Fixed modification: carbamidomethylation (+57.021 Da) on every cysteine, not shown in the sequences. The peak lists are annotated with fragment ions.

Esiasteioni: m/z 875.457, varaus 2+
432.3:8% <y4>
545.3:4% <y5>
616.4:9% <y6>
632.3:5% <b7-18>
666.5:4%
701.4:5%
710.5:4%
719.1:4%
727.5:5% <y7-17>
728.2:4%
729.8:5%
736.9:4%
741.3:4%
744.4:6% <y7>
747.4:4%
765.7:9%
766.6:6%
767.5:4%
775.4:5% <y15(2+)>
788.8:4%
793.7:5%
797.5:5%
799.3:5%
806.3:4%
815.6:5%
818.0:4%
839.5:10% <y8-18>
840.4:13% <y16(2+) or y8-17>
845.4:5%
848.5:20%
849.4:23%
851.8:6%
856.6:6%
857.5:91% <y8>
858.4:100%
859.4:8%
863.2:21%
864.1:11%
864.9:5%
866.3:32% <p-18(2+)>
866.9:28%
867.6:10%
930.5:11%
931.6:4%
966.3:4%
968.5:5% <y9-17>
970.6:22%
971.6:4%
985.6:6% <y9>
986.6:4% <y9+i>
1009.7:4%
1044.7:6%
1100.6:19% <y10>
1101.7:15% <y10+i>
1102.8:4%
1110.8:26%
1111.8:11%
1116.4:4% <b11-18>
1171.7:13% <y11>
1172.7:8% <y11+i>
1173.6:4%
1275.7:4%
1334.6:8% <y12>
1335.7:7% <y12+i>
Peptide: AEGGTYADQLQALTAIK
Conf.: 0.99
Explained intensity: 39% | Backbone bonds with an ion: 10 of 16 | Taxon: Chlamydomonas reinhardtii | Neutral mass: 1748.899 Da

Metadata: Derived from Chlamydomonas reinhardtii. Sample conditions: run type: fraction series; strain: UTEX 2337 (cell wall-less); material: whole cells; extract: nuclear extract (CelLytic PN kit); method: size exclusion fractionation (BioSep-SEC-s4000), Orbitrap Fusion; fraction: 14. Protease: trypsin. Fragment m/z values are accurate only to about 0.5.